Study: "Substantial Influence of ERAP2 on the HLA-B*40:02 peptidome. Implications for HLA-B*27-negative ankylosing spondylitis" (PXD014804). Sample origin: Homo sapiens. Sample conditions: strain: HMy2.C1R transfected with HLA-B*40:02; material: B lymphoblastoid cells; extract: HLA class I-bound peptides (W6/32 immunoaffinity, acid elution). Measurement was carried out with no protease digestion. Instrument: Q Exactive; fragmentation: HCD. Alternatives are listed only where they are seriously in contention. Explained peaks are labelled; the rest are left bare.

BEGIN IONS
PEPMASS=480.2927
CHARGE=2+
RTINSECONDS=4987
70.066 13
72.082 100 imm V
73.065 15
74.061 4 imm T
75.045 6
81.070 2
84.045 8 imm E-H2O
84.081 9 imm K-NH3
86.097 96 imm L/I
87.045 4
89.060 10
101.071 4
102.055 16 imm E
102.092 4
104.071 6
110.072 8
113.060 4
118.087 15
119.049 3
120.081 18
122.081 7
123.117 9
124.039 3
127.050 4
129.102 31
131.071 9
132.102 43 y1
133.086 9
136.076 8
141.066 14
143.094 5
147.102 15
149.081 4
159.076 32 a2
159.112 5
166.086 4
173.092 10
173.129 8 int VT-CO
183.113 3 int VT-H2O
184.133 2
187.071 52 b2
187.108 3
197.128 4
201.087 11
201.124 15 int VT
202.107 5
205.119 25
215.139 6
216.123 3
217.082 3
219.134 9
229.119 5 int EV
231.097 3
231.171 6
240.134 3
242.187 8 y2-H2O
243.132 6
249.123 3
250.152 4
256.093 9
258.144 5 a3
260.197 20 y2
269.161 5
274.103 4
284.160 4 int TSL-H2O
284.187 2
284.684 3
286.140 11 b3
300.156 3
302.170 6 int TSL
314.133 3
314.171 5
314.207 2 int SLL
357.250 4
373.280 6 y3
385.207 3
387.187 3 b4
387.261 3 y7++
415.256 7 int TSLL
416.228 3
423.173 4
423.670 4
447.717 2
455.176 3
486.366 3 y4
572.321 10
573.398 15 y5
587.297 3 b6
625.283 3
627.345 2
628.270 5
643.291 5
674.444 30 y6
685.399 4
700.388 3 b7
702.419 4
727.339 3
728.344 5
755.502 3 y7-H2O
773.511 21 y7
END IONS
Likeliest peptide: GEVTSLLKL
Conf.: very strong, 99%
Competing matches: -
Calculated mass: 958.5699 Da
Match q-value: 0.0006
From protein: NGFI-A-binding protein 2 (NAB2, Q15742)
Protein's organism: Homo sapiens
Measured neutral mass: 958.571 Da